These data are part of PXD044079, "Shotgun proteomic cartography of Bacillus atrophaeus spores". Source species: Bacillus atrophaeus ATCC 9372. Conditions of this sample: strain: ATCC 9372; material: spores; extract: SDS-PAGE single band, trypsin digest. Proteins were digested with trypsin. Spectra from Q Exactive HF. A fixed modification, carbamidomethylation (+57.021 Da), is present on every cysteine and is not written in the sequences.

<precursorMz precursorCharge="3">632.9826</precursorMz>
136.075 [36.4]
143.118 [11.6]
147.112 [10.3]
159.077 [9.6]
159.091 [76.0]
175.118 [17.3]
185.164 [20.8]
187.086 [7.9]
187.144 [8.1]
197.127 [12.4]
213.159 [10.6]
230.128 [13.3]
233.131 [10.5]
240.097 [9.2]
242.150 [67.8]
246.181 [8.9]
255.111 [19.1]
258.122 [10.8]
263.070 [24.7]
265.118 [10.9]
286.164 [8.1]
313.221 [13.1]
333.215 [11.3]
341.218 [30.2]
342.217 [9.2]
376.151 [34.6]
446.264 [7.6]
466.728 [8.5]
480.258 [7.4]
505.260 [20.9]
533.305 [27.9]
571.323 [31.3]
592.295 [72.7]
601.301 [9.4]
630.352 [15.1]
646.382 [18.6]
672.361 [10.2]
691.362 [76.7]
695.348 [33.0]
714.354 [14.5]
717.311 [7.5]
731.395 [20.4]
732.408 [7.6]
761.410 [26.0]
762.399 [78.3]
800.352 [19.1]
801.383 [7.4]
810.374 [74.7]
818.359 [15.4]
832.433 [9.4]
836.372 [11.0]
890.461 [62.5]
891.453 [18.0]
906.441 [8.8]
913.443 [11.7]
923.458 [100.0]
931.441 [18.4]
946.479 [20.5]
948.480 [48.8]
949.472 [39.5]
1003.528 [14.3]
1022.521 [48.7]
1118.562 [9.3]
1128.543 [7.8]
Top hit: EQGKEYTIWAVSGDSVK - confident, 99%
Modified residues: none | Chemical formula: C84H129N21O29 | Calculated mass: 1895.9265 Da | Mass error: -0.3 ppm | Intensity explained: 36% | Bonds covered: 9 of 16 | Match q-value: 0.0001 | Protein: PTS system lichenan-specific transporter subunit IIB (BATR1942_17250, A0ABN3ZEJ8) | Taxon: Bacillus atrophaeus | Residues the ladder does not order: E1-T7, G13-D14
Fragment annotation: 136.08 (Y immonium), 147.11 (y1), 159.09 (W immonium), 240.10 (b2-H2O), 246.18 (y2), 333.22 (y3), 466.73 (b8-NH3++), 505.26 (y5), 592.30 (y6), 691.36 (y7), 717.31 (b6-H2O), 762.40 (y8), 818.36 (b7-H2O), 836.37 (b7), 931.44 (b8-H2O), 948.48 (y9), 949.47 (b8)
Further peaks fit a co-eluting peptide: GAIVIDNTSAFR (2+), giving 175.12 (y1), 242.15 (b3), 341.22 (b4), 480.26 (y4), 695.35 (y6), 810.37 (y7), 923.46 (y8), 1022.52 (y9)